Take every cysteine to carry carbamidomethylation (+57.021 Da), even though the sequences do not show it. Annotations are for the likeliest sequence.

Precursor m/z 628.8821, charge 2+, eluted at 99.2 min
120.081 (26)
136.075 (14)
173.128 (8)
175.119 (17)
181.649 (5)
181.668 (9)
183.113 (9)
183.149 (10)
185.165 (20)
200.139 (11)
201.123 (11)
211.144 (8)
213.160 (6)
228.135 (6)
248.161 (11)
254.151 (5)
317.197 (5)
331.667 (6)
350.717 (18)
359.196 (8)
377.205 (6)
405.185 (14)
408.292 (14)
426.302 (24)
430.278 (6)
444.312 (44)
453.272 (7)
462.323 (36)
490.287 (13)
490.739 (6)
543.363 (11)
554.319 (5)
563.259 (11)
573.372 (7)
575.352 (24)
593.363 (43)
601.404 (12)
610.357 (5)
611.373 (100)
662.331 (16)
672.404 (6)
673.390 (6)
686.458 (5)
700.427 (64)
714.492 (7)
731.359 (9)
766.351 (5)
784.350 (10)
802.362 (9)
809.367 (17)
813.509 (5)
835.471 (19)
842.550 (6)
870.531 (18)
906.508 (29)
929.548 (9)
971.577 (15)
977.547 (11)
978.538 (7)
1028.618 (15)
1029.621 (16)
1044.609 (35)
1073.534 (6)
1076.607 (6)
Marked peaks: y1 at 175.12, a2 at 185.17, b2 at 213.16, y5 at 601.40, y6 at 714.49, y7 at 842.55, y9 at 1044.61
Sequence: LVSDQISLLLR 90%
Modified residues: none | Elemental formula: C56H101N15O17 | Precursor mass error: -0.3 ppm | Intensity explained: 11% | Source protein: Mycolipanoate synthase (msl3, A0A089QRB9) | Organism: Mycobacterium tuberculosis
Another precursor seems to contribute: HNDPVVM(+15.99)VAAYELLAAR (3+, m/z 628.99): y3 at 317.20, y4 at 430.28, y5 at 543.36, b5 at 563.26, b6 at 662.33, y6 at 672.40, b7 at 809.37, y7 at 835.47, y8 at 906.51, y9 at 977.55, y10 at 1076.61

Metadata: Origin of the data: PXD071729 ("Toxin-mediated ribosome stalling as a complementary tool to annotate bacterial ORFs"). Organism: Mycobacterium tuberculosis H37Rv. The proteins underwent trypsin digestion. The spectra were recorded on Orbitrap Eclipse.